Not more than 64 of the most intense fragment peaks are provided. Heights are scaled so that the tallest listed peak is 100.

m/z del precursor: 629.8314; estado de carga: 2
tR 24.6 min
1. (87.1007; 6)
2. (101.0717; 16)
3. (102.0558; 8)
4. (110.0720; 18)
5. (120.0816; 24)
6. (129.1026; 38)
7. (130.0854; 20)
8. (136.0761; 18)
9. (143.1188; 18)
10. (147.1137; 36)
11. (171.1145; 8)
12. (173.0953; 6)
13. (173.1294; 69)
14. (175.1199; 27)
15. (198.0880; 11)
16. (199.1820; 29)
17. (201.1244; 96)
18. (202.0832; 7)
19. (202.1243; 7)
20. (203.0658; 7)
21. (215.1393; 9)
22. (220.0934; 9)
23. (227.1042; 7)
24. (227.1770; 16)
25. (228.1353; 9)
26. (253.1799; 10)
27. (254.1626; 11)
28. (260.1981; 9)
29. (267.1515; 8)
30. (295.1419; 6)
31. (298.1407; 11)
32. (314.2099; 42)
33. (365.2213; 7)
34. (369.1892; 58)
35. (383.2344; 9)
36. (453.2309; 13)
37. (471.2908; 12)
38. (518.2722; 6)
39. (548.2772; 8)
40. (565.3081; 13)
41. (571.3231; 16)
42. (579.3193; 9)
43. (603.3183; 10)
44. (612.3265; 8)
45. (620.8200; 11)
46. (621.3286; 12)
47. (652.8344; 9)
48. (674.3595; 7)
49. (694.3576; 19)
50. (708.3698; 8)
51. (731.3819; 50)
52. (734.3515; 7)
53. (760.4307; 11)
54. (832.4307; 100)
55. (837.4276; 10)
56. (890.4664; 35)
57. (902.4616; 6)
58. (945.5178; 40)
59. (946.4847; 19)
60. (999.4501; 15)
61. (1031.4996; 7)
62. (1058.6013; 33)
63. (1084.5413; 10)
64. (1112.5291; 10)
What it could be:
- RPDPIDW[Dioxidation]SLK - 85%
- other - 15%
Modified residues: dioxidation on W7
Molecular formula: C56H87N15O18
Calculated mass: 1257.6354 Da
Intensity explained: 25%
Backbone bonds with an ion: 6 of 9
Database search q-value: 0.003
Source protein: Glycine amidinotransferase, mitochondrial (GATM, P50440)
Taxon: Homo sapiens
Precursor neutral mass: 1257.648 Da
Residues whose order the peaks leave open: R1-P2, P4-I5, W7-S8
Annotated peaks: 369.1892 -> b3, 129.1026 -> y1-18, 147.1137 -> y1, 890.4664 -> y7, 130.0854 -> y1-17, 694.3576 -> b6, 999.4501 -> b8, 565.3081 -> y4, 620.8200 -> prec-18^2, 254.1626 -> b2, 1084.5413 -> y9-18, 1112.5291 -> b9, 260.1981 -> y2, 579.3193 -> b5, 548.2772 -> y4-17

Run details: Species sampled: Homo sapiens. The proteins were cleaved with trypsin. Acquisition: HCD on Q Exactive HF.